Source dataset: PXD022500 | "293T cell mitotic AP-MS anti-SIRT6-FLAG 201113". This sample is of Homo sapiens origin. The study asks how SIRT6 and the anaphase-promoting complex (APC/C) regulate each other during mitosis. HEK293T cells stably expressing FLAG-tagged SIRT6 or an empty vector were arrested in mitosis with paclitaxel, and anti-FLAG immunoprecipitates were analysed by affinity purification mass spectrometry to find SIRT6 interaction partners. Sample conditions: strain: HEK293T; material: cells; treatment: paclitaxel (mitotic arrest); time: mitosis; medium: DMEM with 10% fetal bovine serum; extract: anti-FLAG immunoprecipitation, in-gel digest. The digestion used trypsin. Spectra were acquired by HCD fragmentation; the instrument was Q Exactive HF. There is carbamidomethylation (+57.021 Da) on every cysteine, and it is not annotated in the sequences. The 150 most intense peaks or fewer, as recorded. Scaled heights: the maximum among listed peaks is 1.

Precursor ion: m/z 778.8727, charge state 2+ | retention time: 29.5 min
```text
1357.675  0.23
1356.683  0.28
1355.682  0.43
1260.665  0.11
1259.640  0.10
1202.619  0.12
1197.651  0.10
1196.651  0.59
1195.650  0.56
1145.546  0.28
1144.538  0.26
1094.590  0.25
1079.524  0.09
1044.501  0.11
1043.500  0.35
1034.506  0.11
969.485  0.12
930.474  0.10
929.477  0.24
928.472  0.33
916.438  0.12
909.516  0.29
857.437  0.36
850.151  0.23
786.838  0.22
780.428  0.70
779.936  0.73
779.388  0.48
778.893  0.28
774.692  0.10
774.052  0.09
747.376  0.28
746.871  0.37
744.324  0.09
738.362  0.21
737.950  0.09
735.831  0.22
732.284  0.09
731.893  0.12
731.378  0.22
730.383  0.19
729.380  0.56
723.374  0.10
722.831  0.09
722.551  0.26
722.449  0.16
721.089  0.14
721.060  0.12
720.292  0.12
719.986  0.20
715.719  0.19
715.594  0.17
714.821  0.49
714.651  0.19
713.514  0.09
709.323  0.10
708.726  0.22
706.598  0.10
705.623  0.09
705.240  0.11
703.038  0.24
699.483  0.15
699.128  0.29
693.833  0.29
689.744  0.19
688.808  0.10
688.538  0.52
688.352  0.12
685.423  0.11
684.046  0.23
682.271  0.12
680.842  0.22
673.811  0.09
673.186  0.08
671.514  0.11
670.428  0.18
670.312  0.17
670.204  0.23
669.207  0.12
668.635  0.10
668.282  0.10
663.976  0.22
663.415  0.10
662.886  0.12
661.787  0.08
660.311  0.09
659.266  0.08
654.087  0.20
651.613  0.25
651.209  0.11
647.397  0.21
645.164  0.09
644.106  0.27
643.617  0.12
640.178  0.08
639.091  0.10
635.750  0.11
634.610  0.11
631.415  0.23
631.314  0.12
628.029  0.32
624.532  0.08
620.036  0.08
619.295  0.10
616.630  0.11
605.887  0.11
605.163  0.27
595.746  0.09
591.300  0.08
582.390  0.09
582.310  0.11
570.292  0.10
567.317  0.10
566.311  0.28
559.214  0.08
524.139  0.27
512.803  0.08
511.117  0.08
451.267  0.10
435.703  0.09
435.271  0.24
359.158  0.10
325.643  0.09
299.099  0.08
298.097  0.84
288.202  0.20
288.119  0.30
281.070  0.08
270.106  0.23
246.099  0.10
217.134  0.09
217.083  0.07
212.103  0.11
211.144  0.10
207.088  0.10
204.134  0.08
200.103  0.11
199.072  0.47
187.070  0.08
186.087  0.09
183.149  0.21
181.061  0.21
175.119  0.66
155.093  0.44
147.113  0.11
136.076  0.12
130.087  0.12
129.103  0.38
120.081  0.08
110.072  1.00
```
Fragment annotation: 175.119 [y1 +R], 288.202 [y2 +I], 451.267 [y3 +Y], 663.415 [y5 +LV], 1259.640 [y10], 298.097 [b2 +HC], 909.516 [y7-CH4SO], 1195.650 [y10-CH4SO], 1355.682 [y11-CH4SO], 746.871 [p-CH4SO 2+], 110.072 [immonium H], 136.076 [immonium Y], 299.099 [b2 isotope], 747.376 [p-CH4SO 2+ isotope], 1196.651 [y10-CH4SO isotope], 1197.651 [y10-CH4SO 2nd isotope], 1356.683 [y11-CH4SO isotope], 1357.675 [y11-CH4SO 2nd isotope]
Top candidate: HCTNAYM(ox)LVYIR
Estimated confidence: 90%
Mods: oxidation on M7; Formula: C68H105N19O19S2; Monoisotopic mass: 1555.7276 Da; Precursor error: +2.1 ppm; Bond coverage: 5 of 11; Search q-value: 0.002; Order not shown by the fragments: H1-C2, T3-M7, L8-V9